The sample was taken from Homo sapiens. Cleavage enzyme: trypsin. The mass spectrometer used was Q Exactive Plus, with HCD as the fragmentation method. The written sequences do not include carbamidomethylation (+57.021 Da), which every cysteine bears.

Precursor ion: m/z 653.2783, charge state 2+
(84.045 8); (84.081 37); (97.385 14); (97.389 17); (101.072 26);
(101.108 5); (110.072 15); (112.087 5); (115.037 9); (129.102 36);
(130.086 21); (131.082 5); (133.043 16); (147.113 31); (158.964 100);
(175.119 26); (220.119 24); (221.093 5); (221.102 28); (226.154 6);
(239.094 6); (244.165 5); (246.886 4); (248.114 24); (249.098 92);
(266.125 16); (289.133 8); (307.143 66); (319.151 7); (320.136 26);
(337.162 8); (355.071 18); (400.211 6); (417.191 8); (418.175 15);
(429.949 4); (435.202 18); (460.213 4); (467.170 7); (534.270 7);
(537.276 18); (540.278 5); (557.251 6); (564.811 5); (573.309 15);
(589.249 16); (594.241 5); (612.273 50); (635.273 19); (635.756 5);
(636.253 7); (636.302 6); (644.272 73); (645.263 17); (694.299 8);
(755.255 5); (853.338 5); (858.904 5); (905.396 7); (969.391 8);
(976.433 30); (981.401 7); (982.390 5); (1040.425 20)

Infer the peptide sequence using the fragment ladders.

Precursor m/z = 653.2783, charge = 2+, neutral mass = 1304.542 Da.

y series, C-terminal end first, starting from the mass of water plus a proton (19.018):
y1 147.113: +128.095 = K
y2 307.143: +160.030 = C(+57.02)
y3 435.202: +128.059 = Q
y4 534.270: +99.068 = V
y5 694.299: +160.029 = C(+57.02)
y7 969.391: +275.092 = a gap (could be M(+15.99) + Q, in either order)
y8 1040.425: +71.034 = A
What is left from the last y ion to MH+: 265.12 = a gap (could be H + Q, in either order)

Series: b; read from: N-terminus; start: a proton (1.007):
b2 266.125: +265.118 = a gap (could be H + Q, in either order)
b3 337.162: +71.037 = A

Together the steps give {265.118}A{275.092}CVQCK, with each open stretch written as its mass.

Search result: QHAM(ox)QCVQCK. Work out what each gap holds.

265.118 Da is QH, whose residues add up to 265.117.
275.092 Da is M(ox)Q, whose residues add up to 275.094.
Whole peptide: calculated 1304.542 Da, measured 1304.542.

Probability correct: 99%
Annotated peaks:
y1 147.11
y2 307.14
y3 435.20
y4 534.27
y5 694.30
y7 969.39
y8 1040.43
y9(2+) 589.25
b2 266.13
b3 337.16
y1-H2O 129.10
y1-NH3 130.09
y2-H2O 289.13
y3-H2O 417.19
y3-NH3 418.18
y7-CH4SO 905.40
y8-CH4SO 976.43
y9-CH4SO(2+) 557.25
b2-H2O 248.11
b2-NH3 249.10
b3-H2O 319.15
b3-NH3 320.14
b4-NH3 467.17
b5-H2O 594.24
b6-NH3 755.26
b7-H2O 853.34
b8-H2O 981.40
b8-NH3 982.39
a1 101.07
parent-H2O(2+) 644.27
Imm-Q-NH3 84.05
Imm-K-NH3 84.08
Imm-K 101.11
Imm-H 110.07
Imm-C(cam) 133.04